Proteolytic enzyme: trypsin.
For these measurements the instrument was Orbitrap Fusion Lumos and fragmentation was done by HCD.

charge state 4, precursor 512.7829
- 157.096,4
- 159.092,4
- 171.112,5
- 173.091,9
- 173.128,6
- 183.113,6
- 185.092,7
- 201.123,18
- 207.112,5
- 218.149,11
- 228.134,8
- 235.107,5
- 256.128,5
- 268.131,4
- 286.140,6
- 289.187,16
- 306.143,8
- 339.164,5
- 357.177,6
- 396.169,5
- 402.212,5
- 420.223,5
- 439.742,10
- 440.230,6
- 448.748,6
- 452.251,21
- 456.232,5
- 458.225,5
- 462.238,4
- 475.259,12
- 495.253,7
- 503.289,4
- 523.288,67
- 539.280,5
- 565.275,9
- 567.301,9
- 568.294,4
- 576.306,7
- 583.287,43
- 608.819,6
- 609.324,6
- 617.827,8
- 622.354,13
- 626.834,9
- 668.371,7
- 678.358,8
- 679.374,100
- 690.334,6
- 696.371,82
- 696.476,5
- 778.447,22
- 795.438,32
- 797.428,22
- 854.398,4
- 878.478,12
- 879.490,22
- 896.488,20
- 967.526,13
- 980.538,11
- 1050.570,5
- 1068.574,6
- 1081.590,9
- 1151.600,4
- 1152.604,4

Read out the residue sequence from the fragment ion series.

The precursor sits at m/z 512.7829 with charge 4+, so the neutral mass is 2047.102 Da.

y series, read from the C-terminus, starting from water plus a proton (19.018):
y2 218.149: +199.131 = a gap that could be A + K
y3 289.187: +71.038 = A
y4 452.251: +163.064 = Y
y5 523.288: +71.037 = A
y6 622.354: +99.066 = V
y7 679.374: +57.020 = G
y8 778.447: +99.073 = V
y9 879.490: +101.043 = T
y10 980.538: +101.048 = T
y11 1081.590: +101.052 = T
Difference between MH+ and the last y ion: 966.52 = a gap that this step does not resolve

Start at 1.007 (a proton) and follow the b series from the N-terminus:
b ion 420.223: +419.216 = a gap that this step does not resolve
b ion 583.287: +163.064 = Y
b ion 696.371: +113.084 = L/I
b ion 795.438: +99.067 = V
b ion 896.488: +101.050 = T
b ion 967.526: +71.038 = A
b ion 1068.574: +101.048 = T

So far the sequence reads <gap 419.216>YLVTATTTVGVAYA<gap 199.131>, with masses in place of the unread parts. L is written for L/I.

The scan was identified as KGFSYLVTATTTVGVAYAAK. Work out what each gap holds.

The gap of 419.216 is KGFS, calculated 419.217.
The gap of 199.131 is AK, calculated 199.132.
Peptide mass: 2047.099 Da (calculated).

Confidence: 99%
Matched peaks: 157.096 -> VG internal, 171.112 -> VA internal, 173.091 -> TA internal, 201.123 -> y2-NH3, 207.112 -> FS-CO internal, 218.149 -> y2, 228.134 -> GVA internal, 235.107 -> FS internal, 289.187 -> y3, 306.143 -> AYA internal, 402.212 -> b4-H2O, 420.223 -> b4, 439.742 -> b8-H2O²⁺, 440.230 -> b8-NH3²⁺, 448.748 -> b8²⁺, 452.251 -> y4, 475.259 -> b9-H2O²⁺, 523.288 -> y5, 565.275 -> b5-H2O, 576.306 -> b11-H2O²⁺, 583.287 -> b5, 622.354 -> y6, 626.834 -> b12-H2O²⁺, 678.358 -> b6-H2O, 679.374 -> y7, 696.371 -> b6, 778.447 -> y8, 795.438 -> b7, 878.478 -> b8-H2O, 879.490 -> y9, 896.488 -> b8, 967.526 -> b9, 980.538 -> y10, 1050.570 -> b10-H2O, 1068.574 -> b10, 1081.590 -> y11, 1151.600 -> b11-H2O, 1152.604 -> b11-H2O 13C